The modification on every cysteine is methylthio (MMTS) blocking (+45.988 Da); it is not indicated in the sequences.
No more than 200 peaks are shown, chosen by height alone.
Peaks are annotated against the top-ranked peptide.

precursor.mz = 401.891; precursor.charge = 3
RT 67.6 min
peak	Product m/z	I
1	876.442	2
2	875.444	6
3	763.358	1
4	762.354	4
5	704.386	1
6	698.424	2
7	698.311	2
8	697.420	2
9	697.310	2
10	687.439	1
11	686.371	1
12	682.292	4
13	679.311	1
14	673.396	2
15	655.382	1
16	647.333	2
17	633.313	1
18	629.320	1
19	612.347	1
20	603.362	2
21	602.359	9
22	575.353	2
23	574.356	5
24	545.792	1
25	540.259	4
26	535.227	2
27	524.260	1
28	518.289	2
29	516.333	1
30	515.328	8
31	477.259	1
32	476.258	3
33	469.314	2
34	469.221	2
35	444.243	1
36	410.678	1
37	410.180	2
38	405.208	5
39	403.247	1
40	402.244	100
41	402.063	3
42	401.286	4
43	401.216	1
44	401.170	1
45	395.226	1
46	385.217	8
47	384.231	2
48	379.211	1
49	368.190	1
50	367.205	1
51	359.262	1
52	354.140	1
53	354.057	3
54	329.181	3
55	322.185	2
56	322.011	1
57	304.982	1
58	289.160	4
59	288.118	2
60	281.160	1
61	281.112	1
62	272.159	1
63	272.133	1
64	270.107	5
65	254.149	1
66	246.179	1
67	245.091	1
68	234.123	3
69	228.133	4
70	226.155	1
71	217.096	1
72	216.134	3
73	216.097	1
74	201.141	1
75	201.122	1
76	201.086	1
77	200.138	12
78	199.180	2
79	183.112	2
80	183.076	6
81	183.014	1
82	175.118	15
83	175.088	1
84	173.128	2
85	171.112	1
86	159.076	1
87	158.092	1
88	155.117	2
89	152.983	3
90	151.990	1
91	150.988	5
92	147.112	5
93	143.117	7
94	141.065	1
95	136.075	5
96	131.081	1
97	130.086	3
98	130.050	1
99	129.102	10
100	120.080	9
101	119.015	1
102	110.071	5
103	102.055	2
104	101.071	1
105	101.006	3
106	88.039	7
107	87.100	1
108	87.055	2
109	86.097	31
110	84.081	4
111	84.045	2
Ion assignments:
y1 +R 175.12
y3 +TE 405.21
y4 +L 518.29
y5 +E 647.33
y6 +D 762.35
y7 +L 875.44
y9^2 +SK 545.79
b2 +IS 201.12
b6 686.37
y1-17 158.09
y5-18 629.32
b2-18 183.11
a2 173.13
internal SKLD 444.24
Imm-E-18 84.05
Imm-K-17 84.08
Imm-L/I 86.10
Imm-D 88.04
Imm-E 102.06
Imm-L/I 13C 87.10
y6 13C 763.36
y7 13C 876.44
Ranked matches:
  ISKLDELTER (99%)
PTMs: none
Molecular formula: C51H90N14O19
Calculated mass: 1202.6507 Da
Intensity explained: 23%
Cleavages seen: 8 of 9

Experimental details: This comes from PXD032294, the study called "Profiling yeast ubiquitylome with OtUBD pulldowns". In terms of species, the sample is from Saccharomyces cerevisiae. Conditions of this sample: material: whole cell lysate, affinity pulldown eluate; medium: YPD; time: mid-exponential phase. Digestion protease: trypsin. Note that the instrument was Q Exactive.